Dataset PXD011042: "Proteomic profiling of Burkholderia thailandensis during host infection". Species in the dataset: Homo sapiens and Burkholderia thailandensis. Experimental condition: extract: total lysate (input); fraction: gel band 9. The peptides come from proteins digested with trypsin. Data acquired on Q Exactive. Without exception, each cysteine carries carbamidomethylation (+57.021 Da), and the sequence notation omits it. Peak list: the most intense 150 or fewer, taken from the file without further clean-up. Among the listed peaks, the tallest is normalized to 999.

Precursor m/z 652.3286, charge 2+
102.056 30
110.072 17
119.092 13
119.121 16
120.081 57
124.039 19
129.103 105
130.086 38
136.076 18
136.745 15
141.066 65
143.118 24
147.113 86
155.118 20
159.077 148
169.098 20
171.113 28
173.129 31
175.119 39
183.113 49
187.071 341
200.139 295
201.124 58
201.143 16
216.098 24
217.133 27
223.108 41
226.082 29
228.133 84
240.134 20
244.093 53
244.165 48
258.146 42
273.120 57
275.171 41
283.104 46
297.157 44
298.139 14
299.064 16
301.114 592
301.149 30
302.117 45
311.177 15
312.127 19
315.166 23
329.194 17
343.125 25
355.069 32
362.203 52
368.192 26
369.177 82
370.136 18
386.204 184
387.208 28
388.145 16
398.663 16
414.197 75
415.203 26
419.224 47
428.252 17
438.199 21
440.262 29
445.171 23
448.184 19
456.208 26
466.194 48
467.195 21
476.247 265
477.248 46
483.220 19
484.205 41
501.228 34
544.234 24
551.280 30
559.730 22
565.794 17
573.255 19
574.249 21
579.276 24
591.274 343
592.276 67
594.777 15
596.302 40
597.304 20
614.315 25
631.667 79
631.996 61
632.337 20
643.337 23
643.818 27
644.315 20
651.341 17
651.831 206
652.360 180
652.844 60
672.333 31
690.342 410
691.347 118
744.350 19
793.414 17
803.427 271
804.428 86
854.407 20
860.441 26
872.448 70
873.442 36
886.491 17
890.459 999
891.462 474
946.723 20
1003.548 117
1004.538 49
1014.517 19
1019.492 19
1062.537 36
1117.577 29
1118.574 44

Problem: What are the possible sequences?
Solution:
1. GENISLVDGGSQK (very strong)

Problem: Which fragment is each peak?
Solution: y9 (890.459), b3 (301.114), y9 iso1 (891.462), y7 (690.342), y6 (591.274), b2 (187.071), internal-NI-CO (200.139), y8 (803.427), y5 (476.247), a4 (386.204), a2 (159.077), y7 iso1 (691.347), y10 (1003.548), y1-H2O (129.103), y1 (147.113), y8 iso1 (804.428), internal-NI (228.133), b4 (414.197), y9-H2O (872.448), y6 iso1 (592.276), internal-IS (201.124), a3 (273.120), internal-EN (244.093), y3 (362.203), internal-IS-H2O (183.113), y4 (419.224), b3-H2O (283.104), y5 iso1 (477.248), b3 iso1 (302.117), internal-NIS-H2O (297.157), y2-NH3 (258.146), b5-NH3 (484.205), y2 (275.171), b6-H2O (596.302), y1-NH3 (130.086), b5 (501.228), y7-H2O (672.333), internal-IS-CO (173.129), immonium E (102.056), y11 (1117.577), internal-EN-H2O (226.082), a4 iso1 (387.208), precursor-NH3 2+ (643.818), b4 iso1 (415.203), b6 (614.315), internal-SQ (216.098), internal-NIS (315.166), y6-NH3 (574.249), b6-H2O iso1 (597.304), precursor-NH3 2+ iso1 (644.315), b5-H2O (483.220), internal-NISL (428.252), internal-NI-CO iso1 (201.143)

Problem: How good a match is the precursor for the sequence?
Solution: Theoretical m/z 652.3281; mass error +0.8 ppm.

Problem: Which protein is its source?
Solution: NAD dependent epimerase/dehydratase family protein (C7S16_0972, A0AAW9D6A1, Burkholderia thailandensis), residues 199 to 211.